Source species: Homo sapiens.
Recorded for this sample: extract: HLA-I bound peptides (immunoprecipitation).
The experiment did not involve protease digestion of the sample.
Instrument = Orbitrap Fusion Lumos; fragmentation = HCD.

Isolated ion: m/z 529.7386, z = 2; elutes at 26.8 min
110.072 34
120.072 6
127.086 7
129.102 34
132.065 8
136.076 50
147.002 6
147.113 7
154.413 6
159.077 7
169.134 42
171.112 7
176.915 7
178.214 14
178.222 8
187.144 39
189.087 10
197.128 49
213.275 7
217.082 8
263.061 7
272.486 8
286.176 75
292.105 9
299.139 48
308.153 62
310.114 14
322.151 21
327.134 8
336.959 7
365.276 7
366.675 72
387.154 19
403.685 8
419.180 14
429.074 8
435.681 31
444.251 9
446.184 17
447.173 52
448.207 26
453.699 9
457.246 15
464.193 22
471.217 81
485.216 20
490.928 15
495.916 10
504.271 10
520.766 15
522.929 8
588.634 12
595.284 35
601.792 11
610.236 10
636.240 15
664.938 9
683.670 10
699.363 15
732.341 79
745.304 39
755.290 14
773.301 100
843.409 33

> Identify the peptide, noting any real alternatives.
YYHGDHPVA
Match confidence: near certain

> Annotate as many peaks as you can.
- 773.301: b_6
- 732.341: y_7
- 286.176: y_3
- 366.675: y_7++
- 447.173: int. HGDH
- 136.076: imm(Y)
- 197.128: int. PV
- 299.139: a_2
- 169.134: int. PV-CO
- 745.304: a_6
- 595.284: y_6
- 110.072: imm(H)
- 435.681: b_7++
- 448.207: y_8++
- 464.193: b_3
- 485.216: b_8++
- 387.154: b_6++
- 446.184: b_3-H2O
- 636.240: b_5
- 755.290: b_6-H2O
- 310.114: int. HGD
- 327.134: b_2
- 171.112: y_2-H2O

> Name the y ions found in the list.
y3, y6, y7 and y8.

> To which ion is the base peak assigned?
At m/z 773.301: b_6, corresponding to the first 6 residues (YYHGDH), charge 1+.

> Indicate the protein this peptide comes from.
Complement C4-A (C4A, P0C0L4), residues 547 to 555 (not unique: other genes encoding it, 1).